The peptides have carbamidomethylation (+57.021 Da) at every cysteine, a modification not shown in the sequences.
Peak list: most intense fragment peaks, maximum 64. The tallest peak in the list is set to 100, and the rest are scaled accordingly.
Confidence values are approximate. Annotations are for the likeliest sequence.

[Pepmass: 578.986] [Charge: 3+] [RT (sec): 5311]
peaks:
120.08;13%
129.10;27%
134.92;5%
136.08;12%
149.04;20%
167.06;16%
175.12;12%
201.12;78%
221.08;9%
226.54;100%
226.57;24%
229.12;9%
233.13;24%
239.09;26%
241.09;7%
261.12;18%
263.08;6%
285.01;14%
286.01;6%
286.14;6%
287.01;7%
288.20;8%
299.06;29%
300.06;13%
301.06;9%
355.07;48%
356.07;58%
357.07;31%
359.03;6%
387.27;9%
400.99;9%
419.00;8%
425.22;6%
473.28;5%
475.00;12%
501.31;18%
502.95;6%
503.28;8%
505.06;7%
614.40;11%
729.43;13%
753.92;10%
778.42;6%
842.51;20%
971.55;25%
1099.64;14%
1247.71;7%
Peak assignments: 175.12 [y_1], 288.20 [y_2], 387.27 [y_3], 501.31 [y_4], 614.40 [y_5], 729.43 [y_6], 842.51 [y_7], 971.55 [y_8], 1099.64 [y_9], 753.92 [y_12++], 502.95 [y_12+++], 229.12 [b_2], 201.12 [a_2], 778.42 [PYFKEL internal], 120.08 [immonium F], 136.08 [immonium Y], 503.28 [y_12+++ iso1]
First choice: DIPYFKELDINVIR, probability 0.99
PTMs: none | Monoisotopic mass: 1733.9352 Da | Matched intensity: 33% | Bond coverage: 10 of 13 | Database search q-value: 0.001 | Measured neutral mass: 1733.936 Da | Stretches of unproven order: D1-I2, P3-F5

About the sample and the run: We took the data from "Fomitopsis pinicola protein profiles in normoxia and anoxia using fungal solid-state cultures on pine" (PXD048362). The sample was prepared from Fomitopsis pinicola. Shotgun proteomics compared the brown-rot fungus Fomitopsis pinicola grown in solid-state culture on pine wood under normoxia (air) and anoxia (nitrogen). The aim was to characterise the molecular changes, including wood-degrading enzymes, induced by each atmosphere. Digestion was done with trypsin. Run on Orbitrap Exploris 480.